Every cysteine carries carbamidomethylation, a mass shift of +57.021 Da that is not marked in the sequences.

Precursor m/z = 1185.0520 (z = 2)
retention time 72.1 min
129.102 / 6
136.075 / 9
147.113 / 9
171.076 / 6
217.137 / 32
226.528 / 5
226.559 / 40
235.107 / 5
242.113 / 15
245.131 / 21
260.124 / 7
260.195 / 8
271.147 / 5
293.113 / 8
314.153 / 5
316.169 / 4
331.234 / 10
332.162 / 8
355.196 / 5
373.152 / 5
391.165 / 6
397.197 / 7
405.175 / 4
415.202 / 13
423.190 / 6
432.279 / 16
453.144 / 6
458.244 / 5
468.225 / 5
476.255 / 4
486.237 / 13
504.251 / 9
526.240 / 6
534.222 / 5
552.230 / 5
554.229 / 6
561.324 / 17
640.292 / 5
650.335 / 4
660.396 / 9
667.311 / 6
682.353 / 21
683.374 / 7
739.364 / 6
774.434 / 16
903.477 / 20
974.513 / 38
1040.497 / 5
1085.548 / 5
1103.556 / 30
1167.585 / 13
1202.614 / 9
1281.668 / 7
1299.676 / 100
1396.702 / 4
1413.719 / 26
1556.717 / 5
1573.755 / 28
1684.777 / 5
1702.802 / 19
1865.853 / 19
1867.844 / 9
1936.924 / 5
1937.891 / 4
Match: MISTAYECNPVEAENVETALK, probability 0.99
PTMs: only the fixed ones; Chemical formula: C100H161N25O37S2; Calculated mass: 2368.0927 Da; Share of listed intensity explained: 75%; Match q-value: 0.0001; Source protein: Response regulator with CheY-like receiver, AAA-type ATPase, and DNA-binding domains (Ferpe_1955, H9UER1); Location: 20-40; Organism: Fervidobacterium pennivorans; Order not fixed by the main ion series: M1-I2, T4-A5
Fragment annotation: 147.113 [y1]; 260.195 [y2]; 331.234 [y3]; 432.279 [y4]; 561.324 [y5]; 660.396 [y6]; 774.434 [y7]; 903.477 [y8]; 974.513 [y9]; 1103.556 [y10]; 1202.614 [y11]; 1299.676 [y12]; 1413.719 [y13]; 1573.755 [y14]; 1702.802 [y15]; 1865.853 [y16]; 245.131 [b2]; 332.162 [b3]; 504.251 [b5]; 667.311 [b6]; 129.102 [y1-H2O]; 1085.548 [y10-H2O]; 1281.668 [y12-H2O]; 1396.702 [y13-NH3]; 1556.717 [y14-NH3]; 1684.777 [y15-H2O]; 314.153 [b3-H2O]; 415.202 [b4-H2O]; 486.237 [b5-H2O]; 217.137 [a2]; 476.255 [a5]; 235.107 [internal AY]; 242.113 [internal STA-H2O]; 260.124 [internal STA]; 293.113 [internal YE]; 423.190 [internal STAY]; 453.144 [internal YEC]; 640.292 [internal PVEAEN]; 136.075 [imm. Y]

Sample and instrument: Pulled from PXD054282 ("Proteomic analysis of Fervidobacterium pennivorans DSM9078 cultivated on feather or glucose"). The sample was prepared from Fervidobacterium pennivorans DSM 9078. Recorded for this sample: strain: DSM 9078; genome: CP003260. Protease used: trypsin. MS/MS acquired on Orbitrap Exploris 480.